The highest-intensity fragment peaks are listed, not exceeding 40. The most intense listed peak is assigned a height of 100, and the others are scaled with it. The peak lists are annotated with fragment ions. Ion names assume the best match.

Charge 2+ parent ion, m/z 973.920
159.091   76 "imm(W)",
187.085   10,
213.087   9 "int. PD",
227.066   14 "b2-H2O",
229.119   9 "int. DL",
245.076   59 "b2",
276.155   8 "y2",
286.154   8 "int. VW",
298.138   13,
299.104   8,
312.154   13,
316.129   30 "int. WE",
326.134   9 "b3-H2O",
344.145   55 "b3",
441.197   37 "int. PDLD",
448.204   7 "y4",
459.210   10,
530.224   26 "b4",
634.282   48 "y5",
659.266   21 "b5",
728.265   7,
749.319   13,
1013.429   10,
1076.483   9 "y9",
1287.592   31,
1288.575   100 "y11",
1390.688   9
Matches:
1) EDVWEPDLDVN[+0.9840]WGDEK (confidence 99%)
Elemental formula: C86H119N19O33
Bonds covered: 8 of 15
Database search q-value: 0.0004
Taxon: Escherichia coli
Order not shown by the fragments: E1-D2, P6-D7, L8-N11, G13-D14, E15-K16

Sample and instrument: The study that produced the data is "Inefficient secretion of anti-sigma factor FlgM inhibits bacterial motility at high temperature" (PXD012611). Organism(s): Escherichia coli. Sample conditions: run type: fraction series; material: cells; pool: peptides of all growth temperatures (37°C and 42°C); extract: high pH reversed-phase peptide fraction. Digest: trypsin. Analysis was carried out on Q Exactive.